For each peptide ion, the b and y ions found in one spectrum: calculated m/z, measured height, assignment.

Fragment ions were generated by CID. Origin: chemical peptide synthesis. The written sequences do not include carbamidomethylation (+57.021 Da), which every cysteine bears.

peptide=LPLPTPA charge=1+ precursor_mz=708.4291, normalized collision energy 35
(211.144, 3) (b2+)
(288.155, 5) (y3+)
(324.228, 11) (b3+)
(385.208, 100) (y4+)
(421.281, 3) (b4+)
(498.292, 28) (y5+)
(522.329, 69) (b5+)
(595.345, 17) (y6+)
(619.381, 4) (b6+)

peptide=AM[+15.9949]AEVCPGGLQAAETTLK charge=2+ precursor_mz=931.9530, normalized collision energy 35
(361.245, 1) (y3+)
(419.159, 6) (b4+)
(462.292, 3) (y4+)
(518.228, 11) (b5+)
(591.335, 5) (y5+)
(662.372, 5) (y6+)
(673.343, 4) (y13++)
(678.259, 22) (b6+)
(722.877, 2) (y14++)
(733.409, 7) (y7+)
(822.917, 10) (y16++)
(832.333, 3) (b8+)
(861.468, 8) (y8+)
(889.354, 2) (b9+)
(974.552, 3) (y9+)
(1002.438, 6) (b10+)
(1031.573, 6) (y10+)
(1088.595, 5) (y11+)
(1130.497, 4) (b11+)
(1185.647, 100) (y12+)
(1201.534, 4) (b12+)
(1272.571, 3) (b13+)
(1345.678, 53) (y13+)
(1401.614, 4) (b14+)
(1444.746, 13) (y14+)
(1573.789, 2) (y15+)
(1644.826, 2) (y16+)
(1716.793, 1) (b17+)

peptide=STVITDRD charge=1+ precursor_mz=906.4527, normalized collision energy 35
(288.155, 4) (b3+)
(290.146, 57) (y2+)
(401.239, 9) (b4+)
(405.173, 6) (y3+)
(502.287, 3) (b5+)
(506.221, 11) (y4+)
(617.314, 4) (b6+)
(619.305, 9) (y5+)
(718.373, 4) (y6+)
(773.415, 100) (b7+)
(819.421, 6) (y7+)